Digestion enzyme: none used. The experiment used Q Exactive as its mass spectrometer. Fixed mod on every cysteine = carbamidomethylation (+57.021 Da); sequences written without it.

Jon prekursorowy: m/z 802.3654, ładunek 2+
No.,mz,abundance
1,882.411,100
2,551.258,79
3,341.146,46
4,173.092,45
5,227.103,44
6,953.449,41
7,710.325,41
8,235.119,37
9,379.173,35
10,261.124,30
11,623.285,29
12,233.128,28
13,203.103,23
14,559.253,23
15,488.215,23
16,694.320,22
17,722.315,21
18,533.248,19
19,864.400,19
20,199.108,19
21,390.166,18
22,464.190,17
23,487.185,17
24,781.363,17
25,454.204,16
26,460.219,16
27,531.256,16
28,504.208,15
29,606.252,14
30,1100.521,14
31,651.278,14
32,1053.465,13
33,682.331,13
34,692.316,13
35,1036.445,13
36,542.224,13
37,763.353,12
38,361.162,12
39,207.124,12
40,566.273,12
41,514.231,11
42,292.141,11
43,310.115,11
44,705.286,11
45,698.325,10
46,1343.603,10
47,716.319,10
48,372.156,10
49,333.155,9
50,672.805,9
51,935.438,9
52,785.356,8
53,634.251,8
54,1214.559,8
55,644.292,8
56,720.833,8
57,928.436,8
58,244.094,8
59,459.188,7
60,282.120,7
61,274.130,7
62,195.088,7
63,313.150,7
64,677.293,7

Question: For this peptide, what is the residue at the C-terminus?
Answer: G (glycine).

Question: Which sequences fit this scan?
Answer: YPENFAPSFPHGSPG
Confidence in the match: confident, 99%

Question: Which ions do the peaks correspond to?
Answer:
mz,ion
173.092,y2
195.088,internal HG
199.108,internal PE-CO
207.124,internal PH-CO
227.103,internal PE
233.128,a2
235.119,internal PH
244.094,internal EN
261.124,b2
282.120,internal HGS
292.141,internal PHG
333.155,internal NFA
341.146,internal PEN
372.156,b3-H2O
379.173,internal PHGS
390.166,b3
454.204,y5
487.185,b4-NH3
488.215,internal PENF
504.208,b4
533.248,y6-H2O
551.258,y6
559.253,internal PENFA
566.273,internal PSFPH
623.285,a5
634.251,b5-NH3
644.292,b11++
651.278,b5
672.805,b12++
694.320,a6
698.325,y7
705.286,b6-NH3
716.319,b13++
720.833,y14++
722.315,b6
785.356,y8
864.400,y9-H2O
882.411,y9
935.438,y10-H2O
953.449,y10
1036.445,b9-NH3
1053.465,b9
1100.521,y11
1214.559,y12
1343.603,y13

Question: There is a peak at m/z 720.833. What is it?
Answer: The peak at m/z 720.833 is the ion y14++, which here means the last 14 residues (PENFAPSFPHGSPG), charge 2+.